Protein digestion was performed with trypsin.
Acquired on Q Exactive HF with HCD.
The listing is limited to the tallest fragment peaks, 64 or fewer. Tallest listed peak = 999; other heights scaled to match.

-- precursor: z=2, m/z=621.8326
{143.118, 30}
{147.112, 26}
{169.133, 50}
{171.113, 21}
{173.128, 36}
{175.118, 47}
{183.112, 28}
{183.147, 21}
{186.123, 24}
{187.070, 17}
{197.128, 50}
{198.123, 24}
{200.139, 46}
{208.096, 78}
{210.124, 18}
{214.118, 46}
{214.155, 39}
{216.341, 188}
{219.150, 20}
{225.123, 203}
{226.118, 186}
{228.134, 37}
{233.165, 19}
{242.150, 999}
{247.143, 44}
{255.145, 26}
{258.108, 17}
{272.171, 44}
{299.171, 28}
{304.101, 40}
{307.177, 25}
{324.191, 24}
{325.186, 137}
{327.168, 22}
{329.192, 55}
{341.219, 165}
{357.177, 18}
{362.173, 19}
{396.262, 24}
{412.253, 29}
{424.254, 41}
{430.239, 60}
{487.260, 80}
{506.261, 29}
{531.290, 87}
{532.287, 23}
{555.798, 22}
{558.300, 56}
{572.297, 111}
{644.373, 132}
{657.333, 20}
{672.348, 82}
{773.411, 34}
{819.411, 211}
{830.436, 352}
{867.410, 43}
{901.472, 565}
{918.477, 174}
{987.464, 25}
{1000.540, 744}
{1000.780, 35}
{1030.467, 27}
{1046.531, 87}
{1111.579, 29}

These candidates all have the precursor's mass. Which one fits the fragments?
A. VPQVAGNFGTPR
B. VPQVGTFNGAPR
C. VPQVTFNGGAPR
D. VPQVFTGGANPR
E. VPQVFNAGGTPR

Chosen: E (VPQVFNAGGTPR).

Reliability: 99%
Marked peaks:
y8 819.411
y9 918.477
b3 325.186
y11^2+ 572.297
y10 1046.531
y5 487.260
y4 430.239
y6 558.300
b2 197.128
a2 169.133
y1 175.118
y2 272.171
b4 424.254
y2-NH3 255.145
b3-H2O 307.177
a4 396.262
PQVFNA internal 657.333
Apparently also in the isolation window: LQVAGEITTGPR/2 at m/z 621.35, with b2 242.150, y3 329.192, b3 341.219, b4 412.253, y5 531.290, y6 644.373, y7 773.411, y8 830.436, y9 901.472, y10 1000.540